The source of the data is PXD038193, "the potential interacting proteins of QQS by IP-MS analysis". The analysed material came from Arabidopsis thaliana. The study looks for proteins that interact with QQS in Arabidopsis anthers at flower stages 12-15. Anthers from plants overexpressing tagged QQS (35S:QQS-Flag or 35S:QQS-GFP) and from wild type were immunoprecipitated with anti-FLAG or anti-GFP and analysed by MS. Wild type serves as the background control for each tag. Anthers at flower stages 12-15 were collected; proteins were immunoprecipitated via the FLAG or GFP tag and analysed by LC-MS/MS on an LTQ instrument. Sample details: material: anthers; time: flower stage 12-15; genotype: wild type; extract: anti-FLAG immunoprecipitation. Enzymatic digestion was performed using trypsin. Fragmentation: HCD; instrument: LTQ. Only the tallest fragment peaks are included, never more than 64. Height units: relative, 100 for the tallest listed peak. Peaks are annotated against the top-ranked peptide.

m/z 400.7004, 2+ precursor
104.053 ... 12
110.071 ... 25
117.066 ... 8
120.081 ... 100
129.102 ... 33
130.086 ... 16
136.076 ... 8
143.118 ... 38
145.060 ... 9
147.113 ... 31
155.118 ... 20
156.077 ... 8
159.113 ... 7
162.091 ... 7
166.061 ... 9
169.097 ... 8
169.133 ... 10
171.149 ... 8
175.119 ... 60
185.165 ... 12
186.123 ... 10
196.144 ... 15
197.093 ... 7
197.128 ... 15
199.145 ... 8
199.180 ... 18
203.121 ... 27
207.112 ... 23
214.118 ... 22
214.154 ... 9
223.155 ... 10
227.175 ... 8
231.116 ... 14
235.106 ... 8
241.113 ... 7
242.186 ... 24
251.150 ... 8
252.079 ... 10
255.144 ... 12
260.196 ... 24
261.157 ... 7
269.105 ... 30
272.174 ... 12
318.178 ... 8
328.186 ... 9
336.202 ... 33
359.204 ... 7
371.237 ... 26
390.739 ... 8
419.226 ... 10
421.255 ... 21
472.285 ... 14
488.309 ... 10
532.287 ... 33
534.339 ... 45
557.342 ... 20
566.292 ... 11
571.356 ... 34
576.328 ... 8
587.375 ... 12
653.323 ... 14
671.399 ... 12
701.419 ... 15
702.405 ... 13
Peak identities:
147.113: y1
261.157: y2
318.178: y3
419.226: y4
566.292: y5
653.323: y6
235.106: b2
129.102: y1-H2O
130.086: y1-NH3
207.112: a2
120.081: imm F
Proposed peptide: FSFTGNK
Certainty: 0.90
PTMs: none
Formula: C37H53N9O11
Monoisotopic mass: 799.3865 Da
Precursor mass error: -0.3 ppm
Matched intensity: 23%
Measured neutral mass: 799.386 Da
Cleavage: one end was not made by the enzyme